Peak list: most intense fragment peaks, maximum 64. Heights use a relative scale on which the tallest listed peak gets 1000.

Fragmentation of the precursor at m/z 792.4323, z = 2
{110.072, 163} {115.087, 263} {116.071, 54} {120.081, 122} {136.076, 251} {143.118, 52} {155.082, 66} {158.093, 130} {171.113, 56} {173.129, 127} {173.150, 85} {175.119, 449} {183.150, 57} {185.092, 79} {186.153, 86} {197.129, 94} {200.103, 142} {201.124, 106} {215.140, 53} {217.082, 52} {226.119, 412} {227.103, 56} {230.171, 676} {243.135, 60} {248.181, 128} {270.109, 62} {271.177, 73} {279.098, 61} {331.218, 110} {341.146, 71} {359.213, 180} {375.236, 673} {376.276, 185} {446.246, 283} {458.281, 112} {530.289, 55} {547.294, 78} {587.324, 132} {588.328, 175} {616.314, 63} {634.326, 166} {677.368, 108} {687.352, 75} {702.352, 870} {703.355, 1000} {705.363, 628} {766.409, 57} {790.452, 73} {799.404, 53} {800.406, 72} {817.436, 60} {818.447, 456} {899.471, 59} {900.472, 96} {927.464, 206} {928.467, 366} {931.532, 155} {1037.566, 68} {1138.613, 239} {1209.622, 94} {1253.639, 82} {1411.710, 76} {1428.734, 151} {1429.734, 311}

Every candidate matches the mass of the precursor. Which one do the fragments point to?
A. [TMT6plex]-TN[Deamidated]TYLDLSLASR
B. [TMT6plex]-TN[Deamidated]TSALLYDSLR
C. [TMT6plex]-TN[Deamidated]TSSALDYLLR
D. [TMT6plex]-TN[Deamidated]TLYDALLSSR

Best fit: B
Match counts for b and y ions: 7 for A, 14 for B, 8 for C and 7 for D.

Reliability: 0.99
Peak identities: {"175.12": "y1", "375.24": "y3", "766.41": "y6", "1037.57": "y9", "1138.61": "y10", "1253.64": "y11", "331.22": "b1", "446.25": "b2", "547.29": "b3", "634.33": "b4", "705.36": "b5", "818.45": "b6", "931.53": "b7", "1209.62": "b9", "158.09": "y1-NH3", "271.18": "y2-NH3", "616.31": "b4-H2O", "687.35": "b5-H2O", "677.37": "a5", "790.45": "a6", "136.08": "imm. Y", "230.17": "whole tag"}